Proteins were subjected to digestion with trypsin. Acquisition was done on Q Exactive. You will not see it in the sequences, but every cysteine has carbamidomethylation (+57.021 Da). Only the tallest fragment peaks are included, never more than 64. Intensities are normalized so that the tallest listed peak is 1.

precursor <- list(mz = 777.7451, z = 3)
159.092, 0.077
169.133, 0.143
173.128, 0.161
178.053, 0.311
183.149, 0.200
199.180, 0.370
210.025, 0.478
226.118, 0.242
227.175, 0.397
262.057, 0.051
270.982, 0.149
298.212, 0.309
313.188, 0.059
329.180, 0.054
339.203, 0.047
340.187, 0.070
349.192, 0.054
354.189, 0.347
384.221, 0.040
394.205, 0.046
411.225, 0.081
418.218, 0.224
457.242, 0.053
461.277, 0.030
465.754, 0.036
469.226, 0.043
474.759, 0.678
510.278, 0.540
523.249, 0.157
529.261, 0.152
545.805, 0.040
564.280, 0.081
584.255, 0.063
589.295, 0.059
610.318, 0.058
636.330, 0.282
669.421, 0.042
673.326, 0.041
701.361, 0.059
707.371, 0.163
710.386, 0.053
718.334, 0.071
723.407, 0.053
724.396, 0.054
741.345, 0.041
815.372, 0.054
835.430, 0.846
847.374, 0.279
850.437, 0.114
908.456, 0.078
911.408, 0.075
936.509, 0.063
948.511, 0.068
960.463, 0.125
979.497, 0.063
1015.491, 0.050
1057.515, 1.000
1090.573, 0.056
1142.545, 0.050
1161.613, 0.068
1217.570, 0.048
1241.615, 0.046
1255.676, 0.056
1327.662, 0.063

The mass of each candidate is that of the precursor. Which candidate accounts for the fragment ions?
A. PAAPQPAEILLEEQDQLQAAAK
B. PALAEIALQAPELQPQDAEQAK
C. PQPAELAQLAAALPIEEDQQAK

PQPAELAQLAAALPIEEDQQAK, candidate C.

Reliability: confident, 99%
Matched peaks: 226.12 (b2) | 313.19 (LAQ internal) | 329.18 (y3-NH3) | 340.19 (PIE internal) | 384.22 (AQLA internal) | 394.21 (b4) | 411.23 (PAEL internal) | 457.24 (y4-NH3) | 469.23 (PIEE internal) | 523.25 (b5) | 529.26 (y9 2+) | 584.26 (PIEED internal) | 589.30 (y5) | 610.32 (PAELAQ internal) | 636.33 (b6) | 707.37 (b7) | 718.33 (y6) | 835.43 (b8) | 847.37 (y7) | 948.51 (b9) | 960.46 (y8) | 1057.52 (y9) | 1090.57 (b11) | 1161.61 (b12) | 1241.62 (y11)